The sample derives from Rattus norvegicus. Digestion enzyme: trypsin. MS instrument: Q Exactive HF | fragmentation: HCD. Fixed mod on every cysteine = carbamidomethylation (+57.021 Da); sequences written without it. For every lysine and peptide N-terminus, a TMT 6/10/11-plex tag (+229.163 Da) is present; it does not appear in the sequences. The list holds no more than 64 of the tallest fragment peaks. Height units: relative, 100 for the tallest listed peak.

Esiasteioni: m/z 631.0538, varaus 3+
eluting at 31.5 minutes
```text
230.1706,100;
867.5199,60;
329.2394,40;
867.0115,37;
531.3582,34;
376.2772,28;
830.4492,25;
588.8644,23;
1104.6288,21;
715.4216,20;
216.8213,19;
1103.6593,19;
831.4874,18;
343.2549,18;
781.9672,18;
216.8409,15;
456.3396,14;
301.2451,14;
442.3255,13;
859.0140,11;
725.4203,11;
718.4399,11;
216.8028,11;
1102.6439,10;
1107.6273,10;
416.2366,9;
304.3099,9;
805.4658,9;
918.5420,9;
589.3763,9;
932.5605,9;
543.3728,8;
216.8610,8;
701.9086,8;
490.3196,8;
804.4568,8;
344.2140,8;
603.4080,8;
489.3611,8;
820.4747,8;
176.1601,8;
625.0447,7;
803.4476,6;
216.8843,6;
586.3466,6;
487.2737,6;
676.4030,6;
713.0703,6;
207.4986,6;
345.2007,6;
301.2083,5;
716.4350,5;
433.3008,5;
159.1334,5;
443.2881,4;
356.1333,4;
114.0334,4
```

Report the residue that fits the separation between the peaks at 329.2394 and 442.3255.
The distance between the peaks is 113.0861, which fits the residue mass of leucine or isoleucine (L/I), 113.0841.

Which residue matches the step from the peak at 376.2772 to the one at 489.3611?
Delta = 113.0839; match: leucine or isoleucine (L/I) (residue mass 113.0841).

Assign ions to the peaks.
376.2772 [y(1)] | 489.3611 [y(2)] | 603.4080 [y(3)] | 531.3582 [y(5)^2+] | 588.8644 [y(6)^2+] | 725.4203 [y(9)^2+] | 781.9672 [y(10)^2+] | 329.2394 [b(1)] | 442.3255 [b(2)] | 715.4216 [b(5)] | 830.4492 [b(6)] | 701.9086 [b(9)^2+] | 344.2140 [y(4)-NH3^2+] | 301.2451 [a(1)] | 625.0447 [prec-H2O^3+] | 230.1706 [intact tag]

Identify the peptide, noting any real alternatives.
{"VLSADDKTNIK": "99%"}

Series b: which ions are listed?
b1, b2, b5, b6 and b9.

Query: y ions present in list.
y1, y2, y3, y5, y6, y9 and y10.